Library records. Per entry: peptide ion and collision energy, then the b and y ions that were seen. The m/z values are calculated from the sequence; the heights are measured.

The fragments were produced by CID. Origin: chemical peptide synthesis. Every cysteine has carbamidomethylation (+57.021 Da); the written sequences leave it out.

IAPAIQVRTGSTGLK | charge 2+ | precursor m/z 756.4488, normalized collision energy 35
(260.197; 1) "y2"
(282.181; 2) "b3"
(317.218; 1) "y3"
(353.218; 2) "b4"
(410.238; 1) "y8++"
(418.266; 1) "y4"
(425.269; 1) "b8++"
(466.302; 1) "b5"
(504.303; 1) "b10++"
(505.298; 1) "y5"
(523.801; 1) "y10++"
(562.320; 1) "y6"
(580.343; 3) "y11++"
(594.361; 1) "b6"
(598.343; 1) "b12++"
(615.862; 1) "y12++"
(626.854; 1) "b13++"
(663.367; 4) "y7"
(664.388; 100) "y13++"
(683.396; 2) "b14++"
(693.429; 2) "b7"
(699.907; 12) "y14++"
(819.468; 5) "y8"
(849.531; 2) "b8"
(918.537; 5) "y9"
(950.578; 1) "b9"
(1007.600; 1) "b10"
(1046.595; 7) "y10"
(1094.632; 1) "b11"
(1159.679; 3) "y11"
(1195.679; 1) "b12"
(1230.716; 1) "y12"
(1252.701; 1) "b13"
(1327.769; 4) "y13"
(1365.785; 3) "b14"
(1398.806; 1) "y14"

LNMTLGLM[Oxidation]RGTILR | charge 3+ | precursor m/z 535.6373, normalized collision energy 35
(175.119; 1) "y1"
(201.147; 1) "y3++"
(228.134; 14) "b2"
(251.671; 1) "y4++"
(280.182; 1) "y5++"
(288.203; 1) "y2"
(358.232; 2) "y6++"
(359.175; 3) "b3"
(401.287; 1) "y3"
(460.222; 7) "b4"
(488.292; 4) "y8++"
(502.335; 4) "y4"
(516.803; 23) "y9++"
(552.289; 1) "b10++"
(559.356; 3) "y5"
(573.307; 24) "b5"
(573.345; 24) "y10++"
(623.869; 23) "y11++"
(630.328; 1) "b6"
(659.354; 1) "b12++"
(689.389; 100) "y12++"
(715.457; 1) "y6"
(715.897; 1) "b13++"
(743.412; 1) "b7"
(746.410; 21) "y13++"
(862.493; 1) "y7"
(890.447; 1) "b8"
(975.577; 1) "y8"
(1032.598; 1) "y9"
(1145.682; 1) "y10"
(1204.618; 1) "b11"
(1246.730; 1) "y11"
(1317.702; 1) "b12"

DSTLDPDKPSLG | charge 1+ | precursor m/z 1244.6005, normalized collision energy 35
(373.208; 4) "y4"
(417.198; 1) "b4"
(501.303; 12) "y5"
(532.225; 3) "b5"
(616.330; 1) "y6"
(629.278; 1) "b6"
(713.383; 100) "y7"
(744.305; 2) "b7"
(828.410; 6) "y8"
(872.400; 5) "b8"
(941.494; 2) "y9"
(969.452; 2) "b9"
(1042.542; 3) "y10"
(1056.484; 2) "b10"
(1129.573; 32) "y11"
(1169.568; 15) "b11"

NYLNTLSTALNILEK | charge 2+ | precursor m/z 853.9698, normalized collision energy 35
(276.155; 4) "y2"
(278.114; 5) "b2"
(389.239; 12) "y3"
(391.198; 17) "b3"
(451.271; 1) "y8++"
(502.324; 8) "y4"
(505.241; 4) "b4"
(601.853; 1) "y11++"
(606.288; 7) "b5"
(616.366; 25) "y5"
(715.417; 5) "y13++"
(719.372; 19) "b6"
(729.451; 25) "y6"
(796.948; 2) "y14++"
(800.488; 24) "y7"
(806.404; 4) "b7"
(901.535; 29) "y8"
(907.452; 2) "b8"
(978.489; 5) "b9"
(988.567; 100) "y9"
(1091.573; 7) "b10"
(1101.651; 26) "y10"
(1202.699; 17) "y11"
(1205.616; 5) "b11"
(1316.742; 27) "y12"
(1318.700; 13) "b12"
(1429.826; 10) "y13"
(1431.784; 6) "b13"
(1560.827; 4) "b14"

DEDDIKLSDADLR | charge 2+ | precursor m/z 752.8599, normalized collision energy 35
(245.077; 6) "b2"
(288.203; 100) "y2"
(360.104; 6) "b3"
(395.209; 1) "y7++"
(403.230; 1) "y3"
(415.201; 1) "b7++"
(459.256; 5) "y8++"
(474.267; 25) "y4"
(475.131; 40) "b4"
(515.798; 12) "y9++"
(516.230; 12) "b9++"
(573.312; 10) "y10++"
(588.215; 21) "b5"
(589.294; 15) "y5"
(630.825; 22) "y11++"
(665.804; 1) "b12++"
(676.326; 48) "y6"
(695.346; 33) "y12++"
(716.310; 3) "b6"
(789.410; 64) "y7"
(829.394; 23) "b7"
(916.426; 6) "b8"
(917.505; 62) "y8"
(1030.589; 18) "y9"
(1031.453; 36) "b9"
(1102.490; 6) "b10"
(1145.616; 2) "y10"
(1217.517; 92) "b11"
(1260.643; 2) "y11"
(1330.601; 2) "b12"

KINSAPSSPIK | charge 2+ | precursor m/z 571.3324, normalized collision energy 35
(242.186; 6) "b2"
(260.197; 2) "y2"
(266.160; 1) "y5++"
(306.179; 1) "b6++"
(314.687; 1) "y6++"
(350.205; 1) "y7++"
(356.229; 3) "b3"
(357.250; 15) "y3"
(393.211; 1) "b8++"
(441.738; 2) "b9++"
(443.261; 2) "b4"
(444.282; 5) "y4"
(498.280; 3) "b10++"
(507.285; 1) "y10++"
(514.298; 22) "b5"
(531.314; 3) "y5"
(611.351; 2) "b6"
(628.366; 78) "y6"
(698.383; 2) "b7"
(699.404; 21) "y7"
(785.415; 17) "b8"
(786.436; 35) "y8"
(882.468; 6) "b9"
(900.479; 100) "y9"
(995.552; 26) "b10"
(1013.563; 61) "y10"

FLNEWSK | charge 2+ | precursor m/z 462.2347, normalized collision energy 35
(147.113; 1) "y1"
(234.145; 5) "y2"
(261.160; 23) "b2"
(332.158; 1) "y5++"
(375.203; 3) "b3"
(388.701; 1) "y6++"
(420.224; 4) "y3"
(504.245; 3) "b4"
(549.267; 6) "y4"
(663.310; 100) "y5"
(690.325; 1) "b5"
(776.394; 7) "y6"
(777.357; 3) "b6"

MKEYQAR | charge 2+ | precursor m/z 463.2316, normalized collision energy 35
(175.119; 8) "y1"
(246.156; 6) "y2"
(260.143; 15) "b2"
(269.143; 2) "y4++"
(340.657; 3) "b5++"
(374.215; 7) "y3"
(376.176; 1) "b6++"
(389.185; 14) "b3"
(397.711; 30) "y6++"
(537.278; 32) "y4"
(552.249; 5) "b4"
(666.321; 100) "y5"
(680.307; 2) "b5"
(751.344; 6) "b6"
(794.416; 8) "y6"